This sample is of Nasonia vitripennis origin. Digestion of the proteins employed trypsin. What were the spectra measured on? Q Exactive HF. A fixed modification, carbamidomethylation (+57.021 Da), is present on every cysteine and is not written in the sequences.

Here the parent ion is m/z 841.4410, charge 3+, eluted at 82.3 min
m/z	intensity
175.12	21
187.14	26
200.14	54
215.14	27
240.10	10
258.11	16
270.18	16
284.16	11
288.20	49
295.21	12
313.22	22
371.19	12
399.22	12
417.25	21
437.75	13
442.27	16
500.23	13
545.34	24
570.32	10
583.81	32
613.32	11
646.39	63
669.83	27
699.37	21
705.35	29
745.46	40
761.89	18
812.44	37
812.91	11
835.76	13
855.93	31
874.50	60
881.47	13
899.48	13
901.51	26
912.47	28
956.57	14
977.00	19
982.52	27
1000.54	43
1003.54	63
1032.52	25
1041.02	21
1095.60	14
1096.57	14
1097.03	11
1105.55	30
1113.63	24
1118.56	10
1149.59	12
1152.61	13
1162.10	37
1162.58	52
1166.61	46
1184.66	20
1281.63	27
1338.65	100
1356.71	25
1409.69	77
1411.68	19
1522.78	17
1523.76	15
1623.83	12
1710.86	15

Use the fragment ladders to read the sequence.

From precursor m/z 841.4410 and charge 3+, the neutral mass comes to 2521.301 Da.

y series read C-terminus first; origin at water plus a proton (19.018):
y1 175.12: +156.10 = R
y2 288.20: +113.08 = L/I
y3 417.25: +129.05 = E
y4 545.34: +128.09 = K
y5 646.39: +101.05 = T
y6 745.46: +99.07 = V
y7 874.50: +129.04 = E
y8 1003.54: +129.04 = E
y9 1166.61: +163.07 = Y
y10 1281.63: +115.02 = D
y11 1338.65: +57.02 = G
y12 1409.69: +71.04 = A
y13 1522.78: +113.09 = L/I
y14 1623.83: +101.05 = T
y15 1710.86: +87.03 = S
The last y ion falls 811.45 short of MH+, which corresponds to residues not identified by this step

In the b series, reading runs from the N-terminus and begins at a proton (1.007):
b2 200.14: +199.13 = a gap that may be A + K (this step gives no order)
b3 313.22: +113.08 = L/I
b4 442.27: +129.05 = E
b5 570.32: +128.05 = Q
b6 699.37: +129.05 = E
b8 899.48: +200.11 = a gap that may be L/I + S, or T + V (this step gives no order)
b9 1000.54: +101.06 = T
b11 1184.66: +184.12 = a gap that may be A + L/I (this step gives no order)
b13 1356.71: +172.05 = a gap that may be D + G (this step gives no order)

Joining the ladders at b 699.37 and y 1710.86: 113.09 = L/I

The steps fix <gap 199.13>LEQELSTLAGDYEEVTKELR, where a mass stands for residues that they leave open. L stands for leucine or isoleucine, which have the same mass.

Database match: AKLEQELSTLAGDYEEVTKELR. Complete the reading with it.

199.13 Da is AK, whose residues add up to 199.132.
The peptide's calculated mass is 2521.291 Da.

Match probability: 0.99
Annotated peaks: y1 +R (175.12); y2 +L (288.20); y3 +E (417.25); y4 +K (545.34); y5 +T (646.39); y6 +V (745.46); y7 +E (874.50); y7(2+) (437.75); y8 +E (1003.54); y9 +Y (1166.61); y9(2+) (583.81); y10 +D (1281.63); y11 +G (1338.65); y11(2+) (669.83); y12 +A (1409.69); y12(2+) (705.35); y13 +L (1522.78); y13(2+) (761.89); y14 +T (1623.83); y15 +S (1710.86); y15(2+) (855.93); y16(2+) +L (912.47); y17(2+) +E (977.00); y18(2+) +Q (1041.02); y19(2+) +E (1105.55); y20(2+) +L (1162.10); b2 +AK (200.14); b3 +L (313.22); b4 +E (442.27); b5 +Q (570.32); b6 +E (699.37); b8 +LS (899.48); b9 +T (1000.54); b11 +LA (1184.66); b13 +GD (1356.71); y18-17(2+) (1032.52); y19-17(2+) (1097.03); b3-18 (295.21); b8-18 (881.47); b9-18 (982.52); b10-18 (1095.60); precursor-17(3+) (835.76); internal TL-28 (187.14); internal TL (215.14); internal EQ-18 (240.10); internal EQ (258.11); internal LEQ (371.19); internal LEQE (500.23)